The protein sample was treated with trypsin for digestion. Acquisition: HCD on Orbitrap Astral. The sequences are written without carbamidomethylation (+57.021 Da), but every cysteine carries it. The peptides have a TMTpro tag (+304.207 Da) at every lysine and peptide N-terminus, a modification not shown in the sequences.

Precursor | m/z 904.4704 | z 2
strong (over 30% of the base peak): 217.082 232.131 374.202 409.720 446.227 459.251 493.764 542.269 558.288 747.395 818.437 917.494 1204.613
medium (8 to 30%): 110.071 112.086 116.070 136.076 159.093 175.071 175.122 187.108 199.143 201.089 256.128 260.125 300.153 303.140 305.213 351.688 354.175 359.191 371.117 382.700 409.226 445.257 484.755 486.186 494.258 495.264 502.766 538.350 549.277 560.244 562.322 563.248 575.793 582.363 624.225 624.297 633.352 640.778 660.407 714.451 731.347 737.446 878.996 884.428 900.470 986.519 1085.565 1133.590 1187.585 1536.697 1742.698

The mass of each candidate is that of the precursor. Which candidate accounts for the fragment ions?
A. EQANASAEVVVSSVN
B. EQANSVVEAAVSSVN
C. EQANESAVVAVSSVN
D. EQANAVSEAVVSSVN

Option D: EQANAVSEAVVSSVN. Compare the matched b and y ions: 6 for A, 4 for B, 5 for C and 8 for D.

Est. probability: 99%
Ion assignments: 232.131 y2, 300.153 int. EAV, 305.213 whole tag, 562.322 b2, 633.352 b3, 747.395 b4, 818.437 b5, 900.470 b6-NH3, 917.494 b6, 986.519 b7-H2O, 1133.590 b8, 1187.585 b9-NH3, 1204.613 b9